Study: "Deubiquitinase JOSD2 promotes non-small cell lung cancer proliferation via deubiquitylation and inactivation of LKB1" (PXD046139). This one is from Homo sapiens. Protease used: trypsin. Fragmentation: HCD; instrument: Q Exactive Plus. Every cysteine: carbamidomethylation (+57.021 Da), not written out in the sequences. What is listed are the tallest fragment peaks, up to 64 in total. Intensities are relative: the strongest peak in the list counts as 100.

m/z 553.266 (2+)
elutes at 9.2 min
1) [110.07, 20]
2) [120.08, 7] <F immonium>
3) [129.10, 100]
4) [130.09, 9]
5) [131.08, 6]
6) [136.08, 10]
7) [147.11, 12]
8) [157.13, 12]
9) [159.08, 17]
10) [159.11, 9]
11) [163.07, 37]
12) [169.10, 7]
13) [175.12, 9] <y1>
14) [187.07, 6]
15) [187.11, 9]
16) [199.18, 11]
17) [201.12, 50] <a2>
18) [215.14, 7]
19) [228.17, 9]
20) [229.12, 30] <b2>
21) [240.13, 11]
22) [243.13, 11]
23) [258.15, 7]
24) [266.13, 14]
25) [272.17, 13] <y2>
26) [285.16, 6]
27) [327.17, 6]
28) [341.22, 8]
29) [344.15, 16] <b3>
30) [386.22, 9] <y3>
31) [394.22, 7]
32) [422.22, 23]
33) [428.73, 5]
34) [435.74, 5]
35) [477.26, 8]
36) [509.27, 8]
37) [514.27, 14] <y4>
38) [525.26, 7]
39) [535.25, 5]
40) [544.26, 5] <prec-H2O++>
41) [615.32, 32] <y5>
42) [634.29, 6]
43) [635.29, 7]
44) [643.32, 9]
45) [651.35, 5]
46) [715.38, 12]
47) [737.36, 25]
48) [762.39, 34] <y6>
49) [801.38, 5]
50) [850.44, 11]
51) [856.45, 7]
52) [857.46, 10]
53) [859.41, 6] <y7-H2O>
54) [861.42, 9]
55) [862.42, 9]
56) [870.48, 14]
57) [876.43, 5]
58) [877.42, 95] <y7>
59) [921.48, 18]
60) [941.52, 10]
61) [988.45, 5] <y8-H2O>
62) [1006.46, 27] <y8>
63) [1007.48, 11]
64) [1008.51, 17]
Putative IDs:
1. VEDFTQNPR (99%)
Share of listed intensity explained: 37% | Backbone bonds with an ion: 8 of 8 | Protein's organism: Homo sapiens | Neutral mass: 1104.517 Da